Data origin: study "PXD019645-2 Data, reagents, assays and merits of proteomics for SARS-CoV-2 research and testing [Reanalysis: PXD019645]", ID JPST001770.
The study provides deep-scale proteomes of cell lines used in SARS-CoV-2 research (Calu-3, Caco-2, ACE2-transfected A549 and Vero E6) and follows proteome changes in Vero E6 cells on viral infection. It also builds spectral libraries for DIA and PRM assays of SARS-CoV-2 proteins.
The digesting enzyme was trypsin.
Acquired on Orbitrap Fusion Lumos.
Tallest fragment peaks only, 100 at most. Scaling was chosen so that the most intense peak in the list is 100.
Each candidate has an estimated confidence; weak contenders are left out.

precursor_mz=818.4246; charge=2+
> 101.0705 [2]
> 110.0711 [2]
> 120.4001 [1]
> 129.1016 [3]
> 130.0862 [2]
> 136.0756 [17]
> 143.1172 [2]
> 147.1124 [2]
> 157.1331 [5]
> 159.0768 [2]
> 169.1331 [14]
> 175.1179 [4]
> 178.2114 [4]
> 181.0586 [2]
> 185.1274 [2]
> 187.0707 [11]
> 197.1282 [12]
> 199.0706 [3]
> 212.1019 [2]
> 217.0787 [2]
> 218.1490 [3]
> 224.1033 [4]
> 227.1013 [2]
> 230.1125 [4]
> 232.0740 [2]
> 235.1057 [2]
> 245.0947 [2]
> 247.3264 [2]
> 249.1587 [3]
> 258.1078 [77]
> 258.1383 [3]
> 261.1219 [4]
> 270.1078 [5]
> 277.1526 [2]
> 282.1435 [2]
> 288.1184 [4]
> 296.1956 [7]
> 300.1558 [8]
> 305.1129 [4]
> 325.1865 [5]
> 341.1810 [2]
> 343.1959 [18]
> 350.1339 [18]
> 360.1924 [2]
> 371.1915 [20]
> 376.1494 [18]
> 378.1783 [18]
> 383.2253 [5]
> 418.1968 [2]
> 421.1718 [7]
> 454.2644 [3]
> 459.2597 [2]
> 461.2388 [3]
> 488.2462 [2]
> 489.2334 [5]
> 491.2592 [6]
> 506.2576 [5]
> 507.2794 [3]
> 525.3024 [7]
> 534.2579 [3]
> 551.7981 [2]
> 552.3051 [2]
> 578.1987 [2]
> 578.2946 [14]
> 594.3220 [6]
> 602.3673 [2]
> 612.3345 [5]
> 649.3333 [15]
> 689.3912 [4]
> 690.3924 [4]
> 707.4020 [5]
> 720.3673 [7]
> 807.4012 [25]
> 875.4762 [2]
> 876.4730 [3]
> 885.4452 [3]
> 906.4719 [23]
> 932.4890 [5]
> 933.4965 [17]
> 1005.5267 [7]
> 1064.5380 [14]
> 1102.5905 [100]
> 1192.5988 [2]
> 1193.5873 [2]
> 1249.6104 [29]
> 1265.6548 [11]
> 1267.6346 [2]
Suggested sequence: ADALYPVVSAASIC(cam)AK
Confidence in the match: 99%
PTMs: carbamidomethylation on C14; Elemental formula: C72H118N18O23S; Precursor error: +0.5 ppm; Backbone bonds with an ion: 13 of 15; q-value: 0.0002; Measured neutral mass: 1634.835 Da; Residues whose order the peaks leave open: A1-D2, P6-V7
Labelled peaks: 129.1016 y1-H2O, 130.0862 y1-NH3, 136.0756 Y immonium, 147.1124 y1, 157.1331 int AL-CO, 159.0768 a2, 169.1331 int PV-CO, 185.1274 int AL, 187.0707 b2, 197.1282 int PV, 218.1490 y2, 230.1125 a3, 232.0740 int C(cam)A, 249.1587 int LY-CO, 258.1078 b3, 261.1219 int YP, 277.1526 int LY, 296.1956 int PVV, 300.1558 int DAL, 343.1959 a4, 360.1924 int YPV, 371.1915 b4, 378.1783 y3, 383.2253 int PVVS, 454.2644 int PVVSA, 459.2597 int YPVV, 491.2592 y4, 506.2576 a5, 525.3024 int PVVSAA, 534.2579 b5, 551.7981 y11++, 552.3051 y11++ isotope, 578.2946 y5, 649.3333 y6, 720.3673 y7, 807.4012 y8, 906.4719 y9, 1102.5905 y11, 1265.6548 y12